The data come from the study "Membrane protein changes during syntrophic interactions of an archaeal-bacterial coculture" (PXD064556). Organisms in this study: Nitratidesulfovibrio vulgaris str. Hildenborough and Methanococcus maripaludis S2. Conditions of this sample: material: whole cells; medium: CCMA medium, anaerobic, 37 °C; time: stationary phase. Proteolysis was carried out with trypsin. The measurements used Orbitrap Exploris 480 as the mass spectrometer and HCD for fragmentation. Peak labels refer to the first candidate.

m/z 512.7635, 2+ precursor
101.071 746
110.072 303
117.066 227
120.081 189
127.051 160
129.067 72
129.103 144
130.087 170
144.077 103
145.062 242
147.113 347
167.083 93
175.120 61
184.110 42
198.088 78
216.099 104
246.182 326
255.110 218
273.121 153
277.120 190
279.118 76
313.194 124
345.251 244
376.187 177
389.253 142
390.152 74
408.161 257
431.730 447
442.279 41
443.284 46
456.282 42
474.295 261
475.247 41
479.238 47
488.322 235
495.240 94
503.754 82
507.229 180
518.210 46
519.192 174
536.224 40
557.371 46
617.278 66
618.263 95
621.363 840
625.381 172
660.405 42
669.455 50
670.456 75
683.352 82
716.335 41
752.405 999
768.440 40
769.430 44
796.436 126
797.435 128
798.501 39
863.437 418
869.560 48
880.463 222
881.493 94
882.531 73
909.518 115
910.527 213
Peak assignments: immonium Q (101.071), a2 (117.066), immonium F (120.081), b2-H2O (127.051), y1-H2O (129.103), y1-NH3 (130.087), b2 (145.062), y1 (147.113), y2 (246.182), b3-H2O (255.110), b3 (273.121), int(FE) (277.120), int(MF) (279.118), y3 (345.251), int(FEV) (376.187), int(MFE-H2O) (390.152), int(MFE) (408.161), y7-H2O++ (431.730), y4-H2O (456.282), y4 (474.295), y8-H2O++ (475.247), precursor-H2O++ (503.754), int(MFEV) (507.229), y5 (621.363), y6 (752.405), y7-NH3 (863.437), y7 (880.463)
Top hit: GSQMFEVVK
Reliability: 0.99
Other candidates: nothing close
Chemical formula: C45H73N11O14S
Monoisotopic mass: 1023.5059 Da
Explained intensity: 68%
Cleavages seen: 7 of 8
Protein's organism: Methanococcus maripaludis
Observed mass: 1023.512 Da
Stretches of unproven order: G1-S2
Likely also present: TNDRPVLLHVLTR (3+, m/z 511.97): y1 (175.120), b2 (216.099), y3 (389.253), y4 (488.322), y5 (625.381), b6 (683.352), b7 (796.436), b8 (909.518)